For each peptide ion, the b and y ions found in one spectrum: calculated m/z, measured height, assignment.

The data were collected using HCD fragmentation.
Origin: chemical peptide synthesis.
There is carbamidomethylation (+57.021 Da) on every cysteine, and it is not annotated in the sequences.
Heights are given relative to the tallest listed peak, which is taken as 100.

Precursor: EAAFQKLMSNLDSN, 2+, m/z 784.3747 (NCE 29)
133.061 Th, 87 = y1
201.087 Th, 40 = b2
220.093 Th, 100 = y2
272.124 Th, 46 = b3
335.120 Th, 25 = y3
649.279 Th, 29 = y6
788.430 Th, 52 = b7
919.471 Th, 38 = b8
1021.498 Th, 27 = y9
1233.630 Th, 27 = b11
1348.657 Th, 31 = b12

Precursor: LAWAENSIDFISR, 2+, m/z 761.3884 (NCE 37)
175.119 Th, 21 = y1
185.128 Th, 16 = b2
262.151 Th, 23 = y2
371.208 Th, 20 = b3
375.235 Th, 12 = y3
442.245 Th, 14 = b4
522.303 Th, 88 = y4
637.330 Th, 41 = y5
750.414 Th, 23 = y6
837.446 Th, 39 = y7
951.489 Th, 65 = y8
1080.532 Th, 72 = y9
1151.569 Th, 100 = y10
1337.648 Th, 18 = y11
1408.686 Th, 5 = y12

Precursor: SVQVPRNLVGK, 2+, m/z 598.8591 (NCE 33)
147.113 Th, 14 = y1
187.108 Th, 32 = b2
204.134 Th, 39 = y2
303.203 Th, 7 = y3
315.166 Th, 47 = b3
391.219 Th, 1 = b7^2
392.245 Th, 5 = y7^2
414.235 Th, 5 = b4
416.287 Th, 1 = y4
441.780 Th, 2 = y8^2
447.761 Th, 2 = b8^2
497.296 Th, 8 = b9^2
505.809 Th, 13 = y9^2
530.330 Th, 2 = y5
555.343 Th, 4 = y10^2
667.389 Th, 3 = b6
686.431 Th, 3 = y6
781.432 Th, 12 = b7
783.484 Th, 100 = y7
882.552 Th, 35 = y8
894.516 Th, 18 = b8
993.584 Th, 30 = b9
1010.611 Th, 35 = y9
1050.605 Th, 7 = b10

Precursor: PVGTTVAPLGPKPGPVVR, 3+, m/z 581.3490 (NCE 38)
175.119 Th, 28 = y1
197.128 Th, 37 = b2
254.150 Th, 20 = b3
264.169 Th, 2 = y5^2
274.187 Th, 2 = y2
312.695 Th, 2 = y6^2
355.198 Th, 6 = b4
376.742 Th, 2 = y7^2
425.269 Th, 2 = y8^2
453.780 Th, 17 = y9^2
456.245 Th, 3 = b5
470.309 Th, 3 = y4
510.322 Th, 10 = y10^2
527.330 Th, 7 = y5
555.314 Th, 3 = b6
558.848 Th, 99 = y11^2
594.367 Th, 48 = y12^2
624.383 Th, 75 = y6
626.351 Th, 5 = b7
643.901 Th, 12 = y13^2
694.425 Th, 9 = y14^2
744.948 Th, 4 = y15^2
752.478 Th, 5 = y7
773.459 Th, 19 = y16^2
822.993 Th, 5 = y17^2
849.531 Th, 31 = y8
906.552 Th, 38 = y9
1019.636 Th, 13 = y10
1116.689 Th, 100 = y11
1187.726 Th, 29 = y12
1286.794 Th, 5 = y13

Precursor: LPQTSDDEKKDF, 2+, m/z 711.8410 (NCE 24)
211.144 Th, 6 = b2
281.113 Th, 2 = y2
339.203 Th, 4 = b3
409.208 Th, 9 = y3
440.250 Th, 4 = b4
527.282 Th, 2 = b5
537.303 Th, 6 = y4
571.788 Th, 27 = b10^2
606.773 Th, 15 = y10^2
629.302 Th, 41 = b11^2
642.309 Th, 5 = b6
655.299 Th, 100 = y11^2
666.346 Th, 6 = y5
757.336 Th, 7 = b7
781.373 Th, 5 = y6
886.379 Th, 4 = b8
896.400 Th, 3 = y7
983.432 Th, 8 = y8
1014.474 Th, 9 = b9
1084.479 Th, 14 = y9
1142.569 Th, 2 = b10
1212.538 Th, 8 = y10
1309.591 Th, 2 = y11

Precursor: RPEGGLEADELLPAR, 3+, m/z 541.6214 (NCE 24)
172.108 Th, 5 = y3^2
175.119 Th, 4 = y1
228.650 Th, 4 = y4^2
246.156 Th, 1 = y2
249.127 Th, 1 = b5^2
254.161 Th, 2 = b2
285.192 Th, 1 = y5^2
305.669 Th, 1 = b6^2
343.209 Th, 100 = y3
349.713 Th, 2 = y6^2
370.190 Th, 14 = b7^2
383.204 Th, 2 = b3
405.709 Th, 13 = b8^2
407.227 Th, 3 = y7^2
440.225 Th, 1 = b4
442.745 Th, 2 = y8^2
456.293 Th, 76 = y4
463.222 Th, 26 = b9^2
497.247 Th, 6 = b5
507.267 Th, 1 = y9^2
527.744 Th, 52 = b10^2
569.377 Th, 49 = y5
584.286 Th, 36 = b11^2
610.331 Th, 16 = b6
640.828 Th, 17 = b12^2
698.420 Th, 17 = y6
733.878 Th, 1 = y14^2
739.373 Th, 31 = b7
810.410 Th, 18 = b8
813.446 Th, 18 = y7
884.484 Th, 7 = y8
925.437 Th, 16 = b9
1013.526 Th, 1 = y9
1054.480 Th, 40 = b10
1167.564 Th, 15 = b11
1280.648 Th, 2 = b12

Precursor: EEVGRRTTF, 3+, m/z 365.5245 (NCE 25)
166.086 Th, 9 = y1
259.092 Th, 1 = b2
267.134 Th, 3 = y2
286.145 Th, 3 = b5^2
340.696 Th, 1 = y5^2
369.206 Th, 100 = y6^2
418.741 Th, 59 = y7^2
483.262 Th, 14 = y8^2
524.283 Th, 1 = y4

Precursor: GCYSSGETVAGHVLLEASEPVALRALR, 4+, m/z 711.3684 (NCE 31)
175.119 Th, 10 = y1
218.059 Th, 100 = b2
288.203 Th, 2 = y2
359.240 Th, 1 = y3
381.123 Th, 14 = b3
448.295 Th, 20 = y8^2
468.155 Th, 5 = b4
512.817 Th, 3 = y9^2
556.333 Th, 5 = y10^2
591.851 Th, 15 = y11^2
592.016 Th, 5 = y16^3
611.023 Th, 5 = y17^3
634.702 Th, 12 = y18^3
656.373 Th, 16 = y12^2
667.725 Th, 9 = y19^3
701.408 Th, 21 = y20^3
712.915 Th, 23 = y13^2
744.422 Th, 8 = y21^3
763.429 Th, 41 = y22^3
769.457 Th, 42 = y14^2
792.440 Th, 57 = y23^3
818.991 Th, 26 = y15^2
821.450 Th, 75 = y24^3
875.805 Th, 44 = y25^3
887.520 Th, 15 = y16^2
895.584 Th, 3 = y8
916.031 Th, 48 = y17^2
951.550 Th, 64 = y18^2
1001.084 Th, 20 = y19^2
1051.608 Th, 21 = y20^2
1116.129 Th, 3 = y21^2
1144.640 Th, 6 = y22^2
1188.156 Th, 7 = y23^2
1231.672 Th, 2 = y24^2

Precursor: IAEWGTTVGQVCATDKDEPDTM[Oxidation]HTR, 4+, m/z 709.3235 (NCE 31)
175.119 Th, 8 = y1
185.128 Th, 77 = b2
314.171 Th, 53 = b3
331.158 Th, 9 = y5^2
413.226 Th, 9 = y3
437.198 Th, 32 = y7^2
500.250 Th, 14 = b4
501.719 Th, 7 = y8^2
564.903 Th, 10 = y14^3
597.926 Th, 10 = y15^3
623.280 Th, 10 = y10^2
659.619 Th, 30 = y17^3
661.309 Th, 15 = y5
680.794 Th, 6 = y11^2
692.642 Th, 17 = y18^3
726.325 Th, 15 = y19^3
731.317 Th, 12 = y12^2
759.367 Th, 9 = b7
766.836 Th, 27 = y13^2
776.336 Th, 8 = y6
779.014 Th, 12 = y21^3
841.041 Th, 11 = y22^3
846.851 Th, 84 = y14^2
873.388 Th, 33 = y7
896.385 Th, 56 = y15^2
960.415 Th, 17 = y16^2
988.925 Th, 100 = y17^2
1002.431 Th, 11 = y8
1038.460 Th, 29 = y18^2
1088.984 Th, 18 = y19^2
1117.458 Th, 12 = y9
1139.507 Th, 7 = y20^2
1168.018 Th, 17 = y21^2

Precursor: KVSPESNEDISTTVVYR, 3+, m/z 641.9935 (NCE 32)
175.119 Th, 33 = y1
228.171 Th, 5 = b2
315.203 Th, 19 = b3
338.182 Th, 9 = y2
437.251 Th, 39 = y3
493.725 Th, 8 = b9^2
536.319 Th, 34 = y4
541.298 Th, 6 = b5
628.330 Th, 7 = b6
637.367 Th, 35 = y5
644.307 Th, 61 = b12^2
738.414 Th, 34 = y6
742.373 Th, 10 = b7
825.446 Th, 100 = y7
986.443 Th, 89 = b9
1053.557 Th, 7 = y9
1099.527 Th, 8 = b10
1287.606 Th, 21 = b12

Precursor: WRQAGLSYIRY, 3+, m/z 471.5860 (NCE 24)
182.081 Th, 8 = y1
226.137 Th, 2 = y3^2
236.127 Th, 2 = b3^2
271.645 Th, 4 = b4^2
300.156 Th, 24 = b5^2
307.668 Th, 24 = y4^2
338.182 Th, 18 = y2
351.184 Th, 49 = y5^2
356.698 Th, 27 = b6^2
400.214 Th, 28 = b7^2
407.727 Th, 7 = y6^2
436.237 Th, 1 = y7^2
451.266 Th, 96 = y3
471.246 Th, 48 = b3
471.756 Th, 7 = y8^2
481.746 Th, 4 = b8^2
535.785 Th, 1 = y9^2
538.288 Th, 1 = b9^2
542.283 Th, 7 = b4
599.305 Th, 64 = b5
613.836 Th, 7 = y10^2
614.330 Th, 67 = y4
616.338 Th, 6 = b10^2
701.362 Th, 100 = y5
712.389 Th, 43 = b6
799.421 Th, 10 = b7
814.446 Th, 6 = y6
871.467 Th, 4 = y7
942.504 Th, 1 = y8
962.484 Th, 2 = b8

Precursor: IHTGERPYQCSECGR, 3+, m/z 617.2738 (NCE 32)
175.119 Th, 4 = y1
232.140 Th, 2 = y2
251.150 Th, 28 = b2
352.198 Th, 3 = b3
392.171 Th, 3 = y3
656.780 Th, 4 = y10^2
721.301 Th, 3 = y11^2
749.812 Th, 25 = y12^2
768.276 Th, 3 = y6
800.336 Th, 100 = y13^2
868.865 Th, 7 = y14^2
1156.451 Th, 5 = y9